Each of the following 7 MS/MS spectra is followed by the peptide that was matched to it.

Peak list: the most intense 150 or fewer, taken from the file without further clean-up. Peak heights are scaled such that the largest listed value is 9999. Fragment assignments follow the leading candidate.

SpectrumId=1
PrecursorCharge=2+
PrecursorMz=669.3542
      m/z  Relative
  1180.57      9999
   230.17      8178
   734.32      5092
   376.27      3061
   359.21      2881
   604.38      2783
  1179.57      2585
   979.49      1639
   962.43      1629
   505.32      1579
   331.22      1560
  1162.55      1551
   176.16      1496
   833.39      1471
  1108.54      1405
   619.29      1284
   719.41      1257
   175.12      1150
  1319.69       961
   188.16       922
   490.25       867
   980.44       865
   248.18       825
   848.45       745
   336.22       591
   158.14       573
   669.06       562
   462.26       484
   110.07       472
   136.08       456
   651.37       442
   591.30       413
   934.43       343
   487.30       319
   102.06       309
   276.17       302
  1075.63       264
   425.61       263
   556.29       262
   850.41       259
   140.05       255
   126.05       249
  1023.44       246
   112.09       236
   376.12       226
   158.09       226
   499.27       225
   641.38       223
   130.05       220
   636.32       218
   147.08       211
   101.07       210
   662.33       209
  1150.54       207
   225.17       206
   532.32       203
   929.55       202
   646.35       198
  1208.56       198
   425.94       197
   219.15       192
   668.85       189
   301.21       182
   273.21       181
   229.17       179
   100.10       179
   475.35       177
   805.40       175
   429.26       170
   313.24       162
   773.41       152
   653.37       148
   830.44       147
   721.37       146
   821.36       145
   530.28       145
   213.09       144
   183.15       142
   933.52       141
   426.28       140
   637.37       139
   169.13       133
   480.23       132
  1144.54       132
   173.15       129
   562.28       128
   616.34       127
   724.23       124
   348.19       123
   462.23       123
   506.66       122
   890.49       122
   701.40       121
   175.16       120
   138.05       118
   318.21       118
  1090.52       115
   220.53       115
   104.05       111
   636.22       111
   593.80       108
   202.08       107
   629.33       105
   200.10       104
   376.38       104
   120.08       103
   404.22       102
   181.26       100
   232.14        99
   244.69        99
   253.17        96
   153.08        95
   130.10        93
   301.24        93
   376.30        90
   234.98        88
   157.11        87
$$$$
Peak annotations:
- y1 +K(tmt), 376.27
- y2 +E, 505.32
- y3 +V, 604.38
- y4 +D, 719.41
- y5 +E, 848.45
- y6 +M, 979.49
- b1 +(tmt)-E, 359.21
- b2 +M, 490.25
- b3 +E, 619.29
- b4 +D, 734.32
- b5 +V, 833.39
- b6 +E, 962.43
- y2-H2O, 487.30
- y4-H2O, 701.40
- y5-H2O, 830.44
- a1, 331.22
- a2, 462.26
- a3, 591.30
- a5, 805.40
- a6, 934.43
- internal MED, 376.12
- imm. E, 102.06
- imm. M, 104.05
- whole tag, 230.17
Potential peptides:
#1 (tmt)-EMEDVEK(tmt)	99%
Chemical formula: C51[13C]8H98N10[15N]2O20S

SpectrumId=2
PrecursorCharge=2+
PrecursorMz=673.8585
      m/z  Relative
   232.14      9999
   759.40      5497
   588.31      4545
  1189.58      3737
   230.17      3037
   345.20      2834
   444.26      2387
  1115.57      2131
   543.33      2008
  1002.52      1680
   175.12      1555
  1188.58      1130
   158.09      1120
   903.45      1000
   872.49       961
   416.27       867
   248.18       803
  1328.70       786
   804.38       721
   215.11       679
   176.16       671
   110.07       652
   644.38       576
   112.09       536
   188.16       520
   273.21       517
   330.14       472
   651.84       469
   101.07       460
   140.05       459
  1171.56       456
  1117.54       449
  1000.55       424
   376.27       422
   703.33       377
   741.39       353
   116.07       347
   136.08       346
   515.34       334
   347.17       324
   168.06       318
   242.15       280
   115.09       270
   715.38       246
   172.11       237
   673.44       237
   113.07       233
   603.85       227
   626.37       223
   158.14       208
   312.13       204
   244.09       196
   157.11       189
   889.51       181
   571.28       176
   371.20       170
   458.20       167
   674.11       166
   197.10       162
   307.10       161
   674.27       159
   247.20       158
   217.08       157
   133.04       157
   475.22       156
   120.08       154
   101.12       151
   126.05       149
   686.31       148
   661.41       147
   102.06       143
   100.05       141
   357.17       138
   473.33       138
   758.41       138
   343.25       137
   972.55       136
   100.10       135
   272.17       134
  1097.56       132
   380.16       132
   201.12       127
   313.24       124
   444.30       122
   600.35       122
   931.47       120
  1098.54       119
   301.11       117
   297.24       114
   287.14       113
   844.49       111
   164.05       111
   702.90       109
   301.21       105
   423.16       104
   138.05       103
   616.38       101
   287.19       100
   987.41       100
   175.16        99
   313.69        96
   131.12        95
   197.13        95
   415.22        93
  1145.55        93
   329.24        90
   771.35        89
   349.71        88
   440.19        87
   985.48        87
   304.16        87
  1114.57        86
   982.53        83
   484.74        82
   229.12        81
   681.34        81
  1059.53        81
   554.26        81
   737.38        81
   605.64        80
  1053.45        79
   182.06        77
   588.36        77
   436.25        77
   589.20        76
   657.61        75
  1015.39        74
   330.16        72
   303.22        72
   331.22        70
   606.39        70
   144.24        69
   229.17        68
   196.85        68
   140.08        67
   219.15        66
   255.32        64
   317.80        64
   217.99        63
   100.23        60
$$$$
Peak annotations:
- y1 +R, 175.12
- y2 +G, 232.14
- y3 +D, 347.17
- y4 +Q, 475.22
- y5 +L, 588.31
- y6 +D, 703.33
- y7 +T, 804.38
- y8 +V, 903.45
- y9 +V, 1002.52
- b1 +(tmt)-D, 345.20
- b2 +V, 444.26
- b3 +V, 543.33
- b4 +T, 644.38
- b5 +D, 759.40
- b6 +L, 872.49
- b7 +Q, 1000.55
- b8 +D, 1115.57
- y1-H2O, 157.11
- y1-NH3, 158.09
- y2-NH3, 215.11
- y3-NH3, 330.14
- y4-NH3, 458.20
- y5-NH3, 571.28
- y6-NH3, 686.31
- y9-NH3, 985.48
- b4-H2O, 626.37
- b5-H2O, 741.39
- b7-H2O, 982.53
- b8-H2O, 1097.56
- b8-NH3, 1098.54
- a2, 416.27
- a3, 515.34
- a4, 616.38
- a6, 844.49
- a7, 972.55
- internal VT, 201.12
- internal TD, 217.08
- internal DL, 229.12
- internal LQ, 242.15
- internal QD, 244.09
- internal QDG, 301.11
- internal DLQ, 357.17
- internal VVTD, 415.22
- imm. Q, 101.07
- imm. R-NH3, 112.09
- whole tag, 230.17
Potential peptides:
#1 (tmt)-DVVTDLQDGR	99%
Chemical formula: C53[13C]4H96N15[15N]O21

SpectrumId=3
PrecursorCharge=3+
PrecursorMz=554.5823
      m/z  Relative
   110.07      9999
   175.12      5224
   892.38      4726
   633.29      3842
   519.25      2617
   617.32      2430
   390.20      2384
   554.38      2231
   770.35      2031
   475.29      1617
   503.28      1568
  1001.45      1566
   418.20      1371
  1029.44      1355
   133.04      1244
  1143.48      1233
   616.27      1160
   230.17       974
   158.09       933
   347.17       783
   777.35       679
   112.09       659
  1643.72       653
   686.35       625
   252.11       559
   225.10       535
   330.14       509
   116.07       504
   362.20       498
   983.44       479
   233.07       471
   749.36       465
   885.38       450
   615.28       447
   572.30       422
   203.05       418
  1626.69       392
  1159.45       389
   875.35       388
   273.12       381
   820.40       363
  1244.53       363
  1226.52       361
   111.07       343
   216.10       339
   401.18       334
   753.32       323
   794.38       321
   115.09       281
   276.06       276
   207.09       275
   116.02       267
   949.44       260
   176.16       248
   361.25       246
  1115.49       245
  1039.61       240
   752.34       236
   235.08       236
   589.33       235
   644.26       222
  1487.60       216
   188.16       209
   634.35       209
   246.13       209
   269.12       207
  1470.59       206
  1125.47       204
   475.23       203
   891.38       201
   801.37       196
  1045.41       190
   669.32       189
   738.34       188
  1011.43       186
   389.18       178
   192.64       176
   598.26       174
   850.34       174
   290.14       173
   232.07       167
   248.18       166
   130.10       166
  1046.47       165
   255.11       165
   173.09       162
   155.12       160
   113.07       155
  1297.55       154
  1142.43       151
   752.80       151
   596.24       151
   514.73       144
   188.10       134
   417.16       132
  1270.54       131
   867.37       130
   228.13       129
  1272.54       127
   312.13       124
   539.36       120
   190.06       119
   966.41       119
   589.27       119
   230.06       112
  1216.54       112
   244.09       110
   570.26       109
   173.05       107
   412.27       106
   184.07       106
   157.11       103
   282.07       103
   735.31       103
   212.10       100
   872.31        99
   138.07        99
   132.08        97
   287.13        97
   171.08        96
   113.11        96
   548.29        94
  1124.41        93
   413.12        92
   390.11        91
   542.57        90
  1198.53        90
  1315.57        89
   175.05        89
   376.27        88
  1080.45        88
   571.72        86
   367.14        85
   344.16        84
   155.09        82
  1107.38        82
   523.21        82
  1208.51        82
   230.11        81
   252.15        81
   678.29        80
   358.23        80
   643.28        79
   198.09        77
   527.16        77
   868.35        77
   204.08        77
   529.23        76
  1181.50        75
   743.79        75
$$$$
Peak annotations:
- y1 +R, 175.12
- y2 +D, 290.14
- y3 +G, 347.17
- y4 +A, 418.20
- y5 +T, 519.25
- y6 +N, 633.29
- y7 +H, 770.35
- y8 +D, 885.38
- y9 +C(cam), 1045.41
- y9++, 523.21
- y10 +N, 1159.45
- y11 +I, 1272.54
- b1 +(tmt)-C(cam), 390.20
- b2 +I, 503.28
- b3 +N, 617.32
- b4 +C(cam), 777.35
- b5 +D, 892.38
- b6 +H, 1029.44
- b7 +N, 1143.48
- b8 +T, 1244.53
- b9 +A, 1315.57
- y1-H2O, 157.11
- y1-NH3, 158.09
- y2-NH3, 273.12
- y3-NH3, 330.14
- y4-NH3, 401.18
- y6-H2O, 615.28
- y6-NH3, 616.27
- y7-H2O, 752.34
- y7-NH3, 753.32
- y8-H2O, 867.37
- y8-NH3, 868.35
- y10-NH3, 1142.43
- y10-NH3++, 571.72
- b5-NH3, 875.35
- b6-H2O, 1011.43
- b7-H2O, 1125.47
- b8-H2O, 1226.52
- b9-H2O, 1297.55
- b10-NH3++, 678.29
- b11-NH3, 1470.59
- b11-H2O++, 735.31
- a1, 362.20
- a2, 475.29
- a3, 589.33
- a4, 749.36
- a6, 1001.45
- a7, 1115.49
- a8, 1216.54
- internal GD, 173.05
- internal TA, 173.09
- internal NT-CO, 188.10
- internal NT-H2O, 198.09
- internal TAG-H2O, 212.10
- internal NT, 216.10
- internal IN, 228.13
- internal TAG, 230.11
- internal AGD, 244.09
- internal HN, 252.11
- internal NTA-H2O, 269.12
- internal C(cam)D, 276.06
- internal NTA, 287.13
- internal NTAG, 344.16
- internal DHN, 367.14
- internal NC(cam)D, 390.11
- internal C(cam)DH, 413.12
- internal NC(cam)DH, 527.16
- imm. H, 110.07
- imm. R-NH3, 112.09
- imm. C(cam), 133.04
- whole tag, 230.17
- imm. H isotope, 111.07
Potential peptides:
#1 (tmt)-C(cam)INC(cam)DHNTAGDR	99%
Chemical formula: C61[13C]4H105N22[15N]O24S2

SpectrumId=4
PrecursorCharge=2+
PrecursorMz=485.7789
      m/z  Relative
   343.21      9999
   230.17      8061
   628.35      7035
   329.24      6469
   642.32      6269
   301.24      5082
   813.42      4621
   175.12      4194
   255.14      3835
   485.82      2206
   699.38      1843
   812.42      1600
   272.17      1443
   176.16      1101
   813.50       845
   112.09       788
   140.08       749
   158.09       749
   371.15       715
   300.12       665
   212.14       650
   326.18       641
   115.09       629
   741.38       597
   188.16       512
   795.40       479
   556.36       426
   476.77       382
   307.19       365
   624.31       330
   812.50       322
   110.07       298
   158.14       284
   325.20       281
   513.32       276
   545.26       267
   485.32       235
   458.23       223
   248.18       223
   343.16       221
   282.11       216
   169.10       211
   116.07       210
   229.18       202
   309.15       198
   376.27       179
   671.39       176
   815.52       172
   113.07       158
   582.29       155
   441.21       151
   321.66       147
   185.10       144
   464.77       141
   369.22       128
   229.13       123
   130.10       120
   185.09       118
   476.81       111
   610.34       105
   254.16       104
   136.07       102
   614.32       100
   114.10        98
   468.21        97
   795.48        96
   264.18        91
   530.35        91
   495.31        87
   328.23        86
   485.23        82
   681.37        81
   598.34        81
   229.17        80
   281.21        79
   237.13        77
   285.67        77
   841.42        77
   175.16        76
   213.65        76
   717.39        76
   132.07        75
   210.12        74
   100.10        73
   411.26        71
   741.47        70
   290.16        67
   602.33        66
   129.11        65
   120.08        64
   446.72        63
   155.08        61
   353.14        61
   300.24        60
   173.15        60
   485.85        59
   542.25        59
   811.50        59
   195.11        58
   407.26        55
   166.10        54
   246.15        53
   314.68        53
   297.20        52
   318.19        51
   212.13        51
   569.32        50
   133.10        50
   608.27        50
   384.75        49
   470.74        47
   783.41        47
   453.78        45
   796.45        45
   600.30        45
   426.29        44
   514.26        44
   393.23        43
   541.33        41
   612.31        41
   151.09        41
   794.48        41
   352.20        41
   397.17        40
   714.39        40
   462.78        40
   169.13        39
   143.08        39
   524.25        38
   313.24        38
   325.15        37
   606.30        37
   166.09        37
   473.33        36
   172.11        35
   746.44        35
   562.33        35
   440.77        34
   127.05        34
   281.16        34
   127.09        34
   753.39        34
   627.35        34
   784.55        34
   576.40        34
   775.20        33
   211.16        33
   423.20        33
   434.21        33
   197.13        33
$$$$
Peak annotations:
- y1 +R, 175.12
- y2 +P, 272.17
- y3 +A, 343.21
- y4 +D, 458.23
- y5 +S, 545.26
- y6 +P, 642.32
- y6++, 321.66
- b1 +(tmt)-V, 329.24
- b2 +P, 426.29
- b3 +S, 513.32
- b4 +D, 628.35
- b5 +A, 699.38
- y1-NH3, 158.09
- y2-H2O, 254.16
- y2-NH3, 255.14
- y3-H2O, 325.20
- y3-NH3, 326.18
- y4-NH3, 441.21
- y6-H2O, 624.31
- b3-H2O, 495.31
- b4-H2O, 610.34
- b5-H2O, 681.37
- a1, 301.24
- a5, 671.39
- precursor-H2O++, 476.77
- internal AP, 169.10
- internal PS, 185.09
- internal PSD-H2O, 282.11
- internal PSD, 300.12
- internal PSDA, 371.15
- internal PSDAP, 468.21
- imm. R-NH3, 112.09
- imm. R, 129.11
- whole tag, 230.17
Potential peptides:
#1 (tmt)-VPSDAPR	99%
Chemical formula: C39[13C]4H72N11[15N]O13

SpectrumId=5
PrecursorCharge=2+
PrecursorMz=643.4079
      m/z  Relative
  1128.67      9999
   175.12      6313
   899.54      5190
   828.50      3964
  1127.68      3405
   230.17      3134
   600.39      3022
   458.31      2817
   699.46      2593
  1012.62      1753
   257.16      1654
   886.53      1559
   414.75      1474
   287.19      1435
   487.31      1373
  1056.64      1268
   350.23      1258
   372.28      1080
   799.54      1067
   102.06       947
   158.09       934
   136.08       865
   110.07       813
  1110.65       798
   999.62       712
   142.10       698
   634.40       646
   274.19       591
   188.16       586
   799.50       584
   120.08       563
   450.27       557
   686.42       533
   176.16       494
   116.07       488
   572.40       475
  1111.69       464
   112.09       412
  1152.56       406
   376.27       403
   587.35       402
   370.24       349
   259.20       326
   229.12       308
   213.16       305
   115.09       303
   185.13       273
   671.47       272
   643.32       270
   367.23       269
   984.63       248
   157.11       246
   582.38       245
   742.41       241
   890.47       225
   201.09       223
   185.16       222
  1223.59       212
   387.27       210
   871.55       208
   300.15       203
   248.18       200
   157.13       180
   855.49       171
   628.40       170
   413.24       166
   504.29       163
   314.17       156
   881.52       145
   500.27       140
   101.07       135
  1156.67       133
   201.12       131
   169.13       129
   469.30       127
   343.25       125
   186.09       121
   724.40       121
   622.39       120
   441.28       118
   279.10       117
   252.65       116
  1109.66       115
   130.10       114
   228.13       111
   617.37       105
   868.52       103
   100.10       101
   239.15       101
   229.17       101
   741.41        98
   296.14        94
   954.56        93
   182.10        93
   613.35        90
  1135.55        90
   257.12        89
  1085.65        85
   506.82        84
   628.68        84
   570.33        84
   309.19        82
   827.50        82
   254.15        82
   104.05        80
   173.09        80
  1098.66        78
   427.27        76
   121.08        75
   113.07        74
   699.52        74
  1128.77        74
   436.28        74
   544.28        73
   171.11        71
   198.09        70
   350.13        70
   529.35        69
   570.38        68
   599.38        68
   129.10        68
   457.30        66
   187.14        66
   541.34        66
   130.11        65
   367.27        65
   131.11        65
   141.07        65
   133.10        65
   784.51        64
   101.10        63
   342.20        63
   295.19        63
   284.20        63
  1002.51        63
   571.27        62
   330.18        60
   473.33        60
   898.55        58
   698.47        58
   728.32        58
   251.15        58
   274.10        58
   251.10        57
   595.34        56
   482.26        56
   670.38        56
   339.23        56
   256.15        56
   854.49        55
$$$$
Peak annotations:
- y1 +R, 175.12
- y2 +V, 274.19
- y3 +I, 387.27
- y4 +A, 458.31
- y5 +E, 587.35
- y6 +V, 686.42
- y7 +L, 799.50
- y8 +S, 886.53
- y9 +L, 999.62
- b1 +(tmt)-G, 287.19
- b3 +LS, 487.31
- b4 +L, 600.39
- b5 +V, 699.46
- b6 +E, 828.50
- b7 +A, 899.54
- b8 +I, 1012.62
- b9 +V, 1111.69
- y1-H2O, 157.11
- y1-NH3, 158.09
- y2-NH3, 257.16
- y3-NH3, 370.24
- y4-NH3, 441.28
- y5-NH3, 570.33
- y8-H2O, 868.52
- b3-H2O, 469.30
- b4-H2O, 582.38
- b7-H2O, 881.52
- a1, 259.20
- a2, 372.28
- a4, 572.40
- a5, 671.47
- a7, 871.55
- a8, 984.63
- precursor-H2O++, 634.40
- internal AI-CO, 157.13
- internal EA-CO, 173.09
- internal AI, 185.13
- internal LV-CO, 185.16
- internal EA, 201.09
- internal LS, 201.12
- internal LV, 213.16
- internal VE, 229.12
- internal AIV, 284.20
- internal VEA, 300.15
- internal EAI, 314.17
- internal LVE, 342.20
- internal LVEA, 413.24
- imm. E, 102.06
- imm. R-NH3, 112.09
- whole tag, 230.17
Potential peptides:
#1 (tmt)-GLSLVEAIVR	99%
Chemical formula: C55[13C]4H105N14[15N]O16

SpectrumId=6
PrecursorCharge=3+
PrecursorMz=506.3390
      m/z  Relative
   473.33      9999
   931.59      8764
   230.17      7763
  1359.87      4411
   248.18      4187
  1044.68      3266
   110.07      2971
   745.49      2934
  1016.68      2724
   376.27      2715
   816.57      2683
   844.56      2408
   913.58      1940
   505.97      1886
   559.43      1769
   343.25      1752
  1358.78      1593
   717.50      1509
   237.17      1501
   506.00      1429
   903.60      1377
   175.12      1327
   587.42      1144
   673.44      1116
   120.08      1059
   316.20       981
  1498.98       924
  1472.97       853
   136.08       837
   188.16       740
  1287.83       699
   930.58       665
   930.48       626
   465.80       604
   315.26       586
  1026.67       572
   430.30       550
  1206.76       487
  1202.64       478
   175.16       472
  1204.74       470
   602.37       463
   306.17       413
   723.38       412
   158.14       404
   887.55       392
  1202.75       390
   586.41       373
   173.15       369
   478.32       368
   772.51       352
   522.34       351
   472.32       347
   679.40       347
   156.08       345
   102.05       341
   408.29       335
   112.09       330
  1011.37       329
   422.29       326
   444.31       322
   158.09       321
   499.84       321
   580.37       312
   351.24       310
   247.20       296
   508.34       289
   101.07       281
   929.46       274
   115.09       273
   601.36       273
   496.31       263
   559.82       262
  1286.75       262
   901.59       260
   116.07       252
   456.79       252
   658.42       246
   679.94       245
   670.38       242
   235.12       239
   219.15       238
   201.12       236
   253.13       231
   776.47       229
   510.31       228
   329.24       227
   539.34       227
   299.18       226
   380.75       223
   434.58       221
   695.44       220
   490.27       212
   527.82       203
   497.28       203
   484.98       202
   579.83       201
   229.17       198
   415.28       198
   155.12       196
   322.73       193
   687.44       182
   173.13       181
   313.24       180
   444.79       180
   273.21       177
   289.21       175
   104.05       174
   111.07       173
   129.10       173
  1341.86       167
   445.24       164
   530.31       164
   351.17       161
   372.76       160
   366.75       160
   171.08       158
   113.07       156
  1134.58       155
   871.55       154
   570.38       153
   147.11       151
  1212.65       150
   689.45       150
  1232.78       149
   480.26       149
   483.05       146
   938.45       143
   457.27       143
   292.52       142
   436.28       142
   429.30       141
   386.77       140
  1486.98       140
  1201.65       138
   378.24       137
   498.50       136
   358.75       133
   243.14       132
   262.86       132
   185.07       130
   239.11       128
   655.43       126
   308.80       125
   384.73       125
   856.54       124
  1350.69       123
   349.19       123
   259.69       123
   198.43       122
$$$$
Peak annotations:
- y1 +K(tmt), 376.27
- y2 +P, 473.33
- y2++, 237.17
- y3 +I, 586.41
- y4 +S, 673.44
- y5 +V, 772.51
- y7 +GT, 930.58
- b1 +(tmt)-K(tmt), 587.42
- b2++ +G, 322.73
- b3 +T, 745.49
- b4 +V, 844.56
- b5 +S, 931.59
- b6 +I, 1044.68
- y4-H2O, 655.43
- y6-NH3, 856.54
- b5-H2O, 913.58
- b6-H2O, 1026.67
- a1, 559.43
- a3, 717.50
- a4, 816.57
- a5, 903.60
- a6, 1016.68
- internal TV-CO, 173.13
- internal TV, 201.12
- whole tag, 230.17
Potential peptides:
#1 (tmt)-K(tmt)GTVSIPK(tmt)	99%
Chemical formula: C61[13C]12H128N13[15N]3O17

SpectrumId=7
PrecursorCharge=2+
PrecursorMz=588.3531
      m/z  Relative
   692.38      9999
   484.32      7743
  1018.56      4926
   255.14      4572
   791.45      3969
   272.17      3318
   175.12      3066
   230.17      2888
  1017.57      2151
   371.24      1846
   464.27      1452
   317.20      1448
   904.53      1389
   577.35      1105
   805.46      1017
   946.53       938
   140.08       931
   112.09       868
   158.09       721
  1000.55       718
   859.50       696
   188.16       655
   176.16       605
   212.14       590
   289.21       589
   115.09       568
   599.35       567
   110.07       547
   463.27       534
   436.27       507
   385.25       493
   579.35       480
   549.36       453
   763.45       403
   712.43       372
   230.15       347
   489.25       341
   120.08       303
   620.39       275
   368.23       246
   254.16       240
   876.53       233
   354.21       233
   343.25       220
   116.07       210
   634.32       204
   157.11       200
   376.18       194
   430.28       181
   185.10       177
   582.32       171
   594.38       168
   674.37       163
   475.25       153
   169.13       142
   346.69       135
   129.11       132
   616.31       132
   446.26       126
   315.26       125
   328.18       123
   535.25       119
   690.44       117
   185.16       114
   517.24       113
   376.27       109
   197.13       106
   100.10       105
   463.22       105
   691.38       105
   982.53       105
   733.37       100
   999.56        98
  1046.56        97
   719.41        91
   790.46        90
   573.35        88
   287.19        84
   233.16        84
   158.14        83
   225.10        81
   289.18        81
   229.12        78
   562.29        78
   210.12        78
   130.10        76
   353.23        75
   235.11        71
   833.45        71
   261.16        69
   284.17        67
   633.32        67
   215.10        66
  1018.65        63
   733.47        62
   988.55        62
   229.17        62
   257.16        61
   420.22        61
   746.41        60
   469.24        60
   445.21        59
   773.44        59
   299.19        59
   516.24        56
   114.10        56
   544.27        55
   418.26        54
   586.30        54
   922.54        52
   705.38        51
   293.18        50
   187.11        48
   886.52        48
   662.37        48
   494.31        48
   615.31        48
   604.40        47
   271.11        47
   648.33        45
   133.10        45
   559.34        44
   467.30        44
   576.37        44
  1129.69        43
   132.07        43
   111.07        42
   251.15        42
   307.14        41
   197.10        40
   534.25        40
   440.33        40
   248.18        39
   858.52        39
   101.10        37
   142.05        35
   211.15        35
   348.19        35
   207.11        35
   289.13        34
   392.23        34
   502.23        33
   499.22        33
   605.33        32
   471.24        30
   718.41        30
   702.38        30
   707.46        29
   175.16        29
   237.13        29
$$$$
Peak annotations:
- y1 +R, 175.12
- y2 +P, 272.17
- y3 +I, 385.25
- y4 +V, 484.32
- y5 +D, 599.35
- y6 +I, 712.43
- y7 +F, 859.50
- b1 +(tmt)-S, 317.20
- b2 +F, 464.27
- b3 +I, 577.35
- b4 +D, 692.38
- b5 +V, 791.45
- b6 +I, 904.53
- y1-H2O, 157.11
- y1-NH3, 158.09
- y2-H2O, 254.16
- y2-NH3, 255.14
- y3-NH3, 368.23
- y4-NH3, 467.30
- y5-NH3, 582.32
- b2-H2O, 446.26
- b3-H2O, 559.34
- b4-H2O, 674.37
- b5-H2O, 773.44
- b6-H2O, 886.52
- a1, 289.21
- a2, 436.27
- a3, 549.36
- a5, 763.45
- a6, 876.53
- precursor-H2O++, 579.35
- internal DV-CO, 187.11
- internal DV, 215.10
- internal ID, 229.12
- internal FI-CO, 233.16
- internal FI, 261.16
- internal IDV, 328.18
- internal FID, 376.18
- internal FIDV, 475.25
- imm. R-NH3, 112.09
- imm. F, 120.08
- imm. R, 129.11
- whole tag, 230.17
Potential peptides:
#1 (tmt)-SFIDVIPR	99%
Chemical formula: C52[13C]4H91N12[15N]O14

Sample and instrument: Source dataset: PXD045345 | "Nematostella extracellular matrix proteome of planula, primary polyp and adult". Sample origin: Nematostella vectensis. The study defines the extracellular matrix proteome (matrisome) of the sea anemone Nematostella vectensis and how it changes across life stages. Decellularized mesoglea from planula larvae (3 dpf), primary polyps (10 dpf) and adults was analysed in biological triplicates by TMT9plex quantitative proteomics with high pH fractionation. The digesting enzyme was trypsin. MS instrument: Q Exactive.